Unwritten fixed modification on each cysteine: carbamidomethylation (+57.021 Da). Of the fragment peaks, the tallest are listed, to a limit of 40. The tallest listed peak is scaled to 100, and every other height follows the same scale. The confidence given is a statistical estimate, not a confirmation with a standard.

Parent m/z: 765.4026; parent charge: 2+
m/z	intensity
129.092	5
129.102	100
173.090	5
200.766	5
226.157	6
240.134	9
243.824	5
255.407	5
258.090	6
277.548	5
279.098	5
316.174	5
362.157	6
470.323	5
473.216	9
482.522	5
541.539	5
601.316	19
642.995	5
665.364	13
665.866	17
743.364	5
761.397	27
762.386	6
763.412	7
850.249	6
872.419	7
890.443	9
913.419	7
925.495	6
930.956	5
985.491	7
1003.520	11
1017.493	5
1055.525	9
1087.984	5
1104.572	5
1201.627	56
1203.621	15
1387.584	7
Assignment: AEKPTLEPCSKAAK
Confidence: 0.90
Modifications: only the fixed ones
Error: -0.8 ppm
Share of listed intensity explained: 60%
Order not fixed by the main ion series: A1-E2, P8-K14
Peak labels:
- 129.102: y1-H2O
- 173.090: a2
- 473.216: internal PCSK
- 601.316: y11++
- 665.364: y12++
- 665.866: y12++ M+1
- 761.397: y7
- 890.443: y8
- 1003.520: y9
- 1104.572: y10
- 1201.627: y11

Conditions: Conditions of this sample: run type: standard. Fragmentation technique: HCD. Source: synthetic peptides.